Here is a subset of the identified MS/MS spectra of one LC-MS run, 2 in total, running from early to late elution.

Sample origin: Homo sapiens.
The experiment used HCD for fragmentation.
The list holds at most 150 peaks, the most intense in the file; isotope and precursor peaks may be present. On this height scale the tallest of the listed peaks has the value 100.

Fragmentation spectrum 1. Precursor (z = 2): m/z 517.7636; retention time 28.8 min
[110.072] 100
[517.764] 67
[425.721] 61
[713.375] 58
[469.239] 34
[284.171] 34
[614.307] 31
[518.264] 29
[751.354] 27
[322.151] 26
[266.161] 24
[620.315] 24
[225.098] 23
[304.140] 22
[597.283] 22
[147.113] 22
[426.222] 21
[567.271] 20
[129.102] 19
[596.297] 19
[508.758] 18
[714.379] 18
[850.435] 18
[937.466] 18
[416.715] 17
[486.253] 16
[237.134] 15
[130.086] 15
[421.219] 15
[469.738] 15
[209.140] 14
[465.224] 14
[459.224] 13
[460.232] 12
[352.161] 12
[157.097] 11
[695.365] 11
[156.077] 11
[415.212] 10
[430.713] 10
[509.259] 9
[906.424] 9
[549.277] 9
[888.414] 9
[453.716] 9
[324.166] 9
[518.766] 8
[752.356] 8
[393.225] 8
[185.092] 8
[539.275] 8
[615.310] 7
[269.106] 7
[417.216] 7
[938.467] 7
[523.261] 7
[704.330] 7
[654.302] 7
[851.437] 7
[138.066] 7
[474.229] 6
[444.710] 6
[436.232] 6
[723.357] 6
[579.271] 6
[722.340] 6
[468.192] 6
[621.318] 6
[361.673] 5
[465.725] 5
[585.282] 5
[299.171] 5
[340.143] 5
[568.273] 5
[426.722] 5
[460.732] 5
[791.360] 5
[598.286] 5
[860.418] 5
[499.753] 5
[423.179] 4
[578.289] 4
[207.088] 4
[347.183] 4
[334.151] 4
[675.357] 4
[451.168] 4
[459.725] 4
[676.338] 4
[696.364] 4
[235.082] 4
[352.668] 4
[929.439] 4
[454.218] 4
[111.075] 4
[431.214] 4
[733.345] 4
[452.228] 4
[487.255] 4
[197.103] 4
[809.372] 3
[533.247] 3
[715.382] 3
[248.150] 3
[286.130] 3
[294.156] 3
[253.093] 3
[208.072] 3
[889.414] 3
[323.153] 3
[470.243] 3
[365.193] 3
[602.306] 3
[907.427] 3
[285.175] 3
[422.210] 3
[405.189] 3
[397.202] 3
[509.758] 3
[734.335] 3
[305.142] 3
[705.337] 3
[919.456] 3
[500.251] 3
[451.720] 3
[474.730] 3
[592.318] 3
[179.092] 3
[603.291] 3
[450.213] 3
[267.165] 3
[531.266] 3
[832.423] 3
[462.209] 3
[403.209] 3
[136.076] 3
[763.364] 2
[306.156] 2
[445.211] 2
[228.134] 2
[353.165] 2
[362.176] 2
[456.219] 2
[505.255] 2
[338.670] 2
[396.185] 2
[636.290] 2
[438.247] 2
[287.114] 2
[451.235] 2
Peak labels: [(110.072, "H immonium"), (517.764, "precursor(2+)"), (425.721, "y7(2+)"), (713.375, "y6"), (469.239, "y8(2+)"), (284.171, "y2"), (614.307, "y5"), (518.264, "precursor(2+) isotope"), (751.354, "b7"), (322.151, "b3"), (266.161, "y2-H2O"), (620.315, "b6"), (225.098, "internal SH"), (304.140, "b3-H2O"), (597.283, "y5-NH3"), (147.113, "y1"), (426.222, "y7(2+) isotope"), (129.102, "y1-H2O"), (508.758, "precursor-H2O(2+)"), (714.379, "y6 isotope"), (850.435, "y7"), (937.466, "y8"), (486.253, "y4"), (237.134, "internal HV"), (130.086, "y1-NH3"), (421.219, "b4"), (469.738, "y8(2+) isotope"), (209.140, "internal HV-CO"), (157.097, "a2"), (415.212, "y3"), (509.259, "precursor-H2O(2+) isotope"), (549.277, "b5"), (888.414, "b8"), (324.166, "internal SHV"), (518.766, "precursor(2+) 2nd isotope"), (752.356, "b7 isotope"), (393.225, "a4"), (185.092, "b2"), (615.310, "y5 isotope"), (269.106, "internal MH"), (938.467, "y8 isotope"), (851.437, "y7 isotope"), (444.710, "b8(2+)"), (436.232, "internal HVQA"), (723.357, "a7"), (621.318, "b6 isotope"), (299.171, "internal VQA"), (340.143, "internal AMH"), (426.722, "y7(2+) 2nd isotope"), (598.286, "y5-NH3 isotope"), (860.418, "a8"), (207.088, "internal SH-H2O"), (111.075, "H immonium isotope"), (733.345, "b7-H2O"), (452.228, "internal SHVQ"), (487.255, "y4 isotope"), (197.103, "internal SH-CO"), (715.382, "y6 2nd isotope"), (294.156, "a3"), (889.414, "b8 isotope"), (323.153, "b3 isotope"), (470.243, "y8(2+) 2nd isotope"), (365.193, "internal HVQ"), (602.306, "b6-H2O"), (285.175, "y2 isotope"), (397.202, "y3-H2O"), (509.758, "precursor-H2O(2+) 2nd isotope"), (734.335, "b7-NH3"), (305.142, "b3-H2O isotope"), (919.456, "y8-H2O"), (592.318, "a6"), (603.291, "b6-NH3"), (267.165, "y2-H2O isotope"), (531.266, "b5-H2O"), (403.209, "b4-H2O"), (306.156, "internal SHV-H2O"), (445.211, "b8(2+) isotope"), (228.134, "internal VQ")]
Leading candidate: PSHVQAMHK
Confidence in the match: 99%

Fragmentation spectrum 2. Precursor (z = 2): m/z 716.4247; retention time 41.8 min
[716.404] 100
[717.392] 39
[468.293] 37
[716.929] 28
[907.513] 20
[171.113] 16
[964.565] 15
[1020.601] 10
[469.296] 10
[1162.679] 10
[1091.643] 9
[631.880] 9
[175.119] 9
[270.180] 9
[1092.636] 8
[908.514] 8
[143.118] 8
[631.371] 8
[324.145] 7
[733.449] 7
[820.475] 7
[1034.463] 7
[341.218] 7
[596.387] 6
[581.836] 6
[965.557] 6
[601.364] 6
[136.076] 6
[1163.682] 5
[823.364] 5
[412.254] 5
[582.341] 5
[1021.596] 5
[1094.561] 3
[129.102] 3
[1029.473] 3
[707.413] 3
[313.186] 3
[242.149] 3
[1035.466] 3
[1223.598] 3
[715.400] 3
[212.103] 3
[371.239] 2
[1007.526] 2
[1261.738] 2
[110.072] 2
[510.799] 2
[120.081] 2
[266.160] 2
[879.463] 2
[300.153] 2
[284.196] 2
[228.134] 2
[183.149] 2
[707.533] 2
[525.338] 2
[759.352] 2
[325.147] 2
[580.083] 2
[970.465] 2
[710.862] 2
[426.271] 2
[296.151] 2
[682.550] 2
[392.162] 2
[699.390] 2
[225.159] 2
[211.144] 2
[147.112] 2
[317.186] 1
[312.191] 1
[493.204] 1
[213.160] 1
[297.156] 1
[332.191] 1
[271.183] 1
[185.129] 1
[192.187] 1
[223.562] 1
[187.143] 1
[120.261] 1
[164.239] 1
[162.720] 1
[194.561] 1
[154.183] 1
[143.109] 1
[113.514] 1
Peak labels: [(468.293, "y4"), (907.513, "y8"), (171.113, "b2"), (964.565, "b10"), (1020.601, "y9"), (469.296, "y4 isotope"), (1162.679, "y11"), (1091.643, "y10"), (175.119, "y1"), (270.180, "b3"), (908.514, "y8 isotope"), (143.118, "a2"), (631.371, "y12(2+)"), (733.449, "y6"), (820.475, "y7"), (341.218, "b4"), (596.387, "y5"), (581.836, "y11(2+)"), (1163.682, "y11 isotope"), (412.254, "b5"), (582.341, "y11(2+) isotope"), (1021.596, "y9 isotope"), (707.413, "precursor-H2O(2+)"), (242.149, "internal VAA"), (371.239, "y3"), (1261.738, "y12"), (110.072, "H immonium"), (510.799, "y9(2+)"), (266.160, "internal HK"), (525.338, "b6"), (271.183, "b3 isotope"), (185.129, "internal AL")]
Leading candidate: AVVAALSSHKPPVR
Confidence in the match: 99%